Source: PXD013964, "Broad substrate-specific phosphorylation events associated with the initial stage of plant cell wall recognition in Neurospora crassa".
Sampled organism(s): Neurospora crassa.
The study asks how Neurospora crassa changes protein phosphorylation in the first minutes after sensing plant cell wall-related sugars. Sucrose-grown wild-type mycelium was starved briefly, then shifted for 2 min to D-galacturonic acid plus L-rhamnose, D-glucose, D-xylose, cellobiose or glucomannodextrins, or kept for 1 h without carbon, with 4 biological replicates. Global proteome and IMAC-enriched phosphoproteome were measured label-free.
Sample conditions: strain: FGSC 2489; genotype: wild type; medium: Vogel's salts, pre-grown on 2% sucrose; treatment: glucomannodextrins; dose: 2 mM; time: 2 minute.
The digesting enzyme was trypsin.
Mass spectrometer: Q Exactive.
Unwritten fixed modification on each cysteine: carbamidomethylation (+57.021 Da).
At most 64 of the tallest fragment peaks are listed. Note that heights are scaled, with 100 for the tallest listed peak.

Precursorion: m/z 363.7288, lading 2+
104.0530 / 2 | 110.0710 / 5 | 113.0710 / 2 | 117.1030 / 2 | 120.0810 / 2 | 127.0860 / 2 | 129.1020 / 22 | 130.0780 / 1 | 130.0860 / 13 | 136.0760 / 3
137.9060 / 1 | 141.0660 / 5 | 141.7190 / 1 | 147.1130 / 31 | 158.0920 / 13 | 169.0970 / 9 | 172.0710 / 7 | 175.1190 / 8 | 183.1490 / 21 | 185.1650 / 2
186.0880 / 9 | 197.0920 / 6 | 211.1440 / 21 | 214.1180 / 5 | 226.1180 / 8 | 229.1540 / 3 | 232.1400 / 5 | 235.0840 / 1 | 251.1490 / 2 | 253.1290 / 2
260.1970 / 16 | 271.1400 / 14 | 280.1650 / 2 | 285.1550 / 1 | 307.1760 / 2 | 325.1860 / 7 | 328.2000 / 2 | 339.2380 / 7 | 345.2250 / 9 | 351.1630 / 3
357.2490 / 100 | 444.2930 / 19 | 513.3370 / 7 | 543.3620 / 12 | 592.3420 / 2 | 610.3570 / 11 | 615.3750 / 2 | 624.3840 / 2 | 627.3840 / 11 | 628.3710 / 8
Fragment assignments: 129.1020 y1-H2O, 130.0860 y1-NH3, 147.1130 y1, 172.0710 int NG, 183.1490 int PL-CO, 197.0920 b2-NH3, 211.1440 int PL, 214.1180 b2, 253.1290 b3-H2O, 260.1970 y2, 271.1400 b3, 339.2380 y3-H2O, 357.2490 y3, 513.3370 y5, 610.3570 y6-NH3, 627.3840 y6
Peptide call: VNGVPLK [99%]
Mods: none
Monoisotopic mass: 725.4436 Da
Error: -0.7 ppm
Intensity explained: 65%
Bonds covered: 6 of 6
Measured neutral mass: 725.443 Da
Stretches of unproven order: none